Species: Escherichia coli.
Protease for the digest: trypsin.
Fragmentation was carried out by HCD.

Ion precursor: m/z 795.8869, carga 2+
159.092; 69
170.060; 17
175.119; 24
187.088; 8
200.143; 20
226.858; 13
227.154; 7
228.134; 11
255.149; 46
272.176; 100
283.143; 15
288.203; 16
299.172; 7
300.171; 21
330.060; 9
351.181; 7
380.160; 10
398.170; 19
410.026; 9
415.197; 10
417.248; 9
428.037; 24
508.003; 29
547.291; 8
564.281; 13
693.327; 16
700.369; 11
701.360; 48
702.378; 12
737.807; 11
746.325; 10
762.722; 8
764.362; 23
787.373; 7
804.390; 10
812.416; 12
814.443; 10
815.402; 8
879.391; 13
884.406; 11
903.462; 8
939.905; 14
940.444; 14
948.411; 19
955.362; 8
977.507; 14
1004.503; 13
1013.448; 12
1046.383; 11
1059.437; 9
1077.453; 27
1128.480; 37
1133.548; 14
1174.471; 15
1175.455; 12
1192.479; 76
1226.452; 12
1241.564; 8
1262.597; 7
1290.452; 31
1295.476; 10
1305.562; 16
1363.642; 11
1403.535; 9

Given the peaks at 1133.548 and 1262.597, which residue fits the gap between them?
The residue matching the gap of 129.049 is glutamate (E), residue mass 129.043.

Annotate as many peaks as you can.
- 547.29: y4
- 804.39: y6
- 903.46: y7
- 1004.50: y8
- 1133.55: y9
- 1262.60: y10
- 1363.64: y11
- 228.13: b2
- 787.37: b7
- 200.14: a2
- 159.09: imm. W

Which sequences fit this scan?
* LNTEETVQEWVDK (prob. 99%)

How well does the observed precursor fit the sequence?
The calculated value is m/z 795.8859, and the resulting error is +1.2 ppm.

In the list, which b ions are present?
b2 and b7.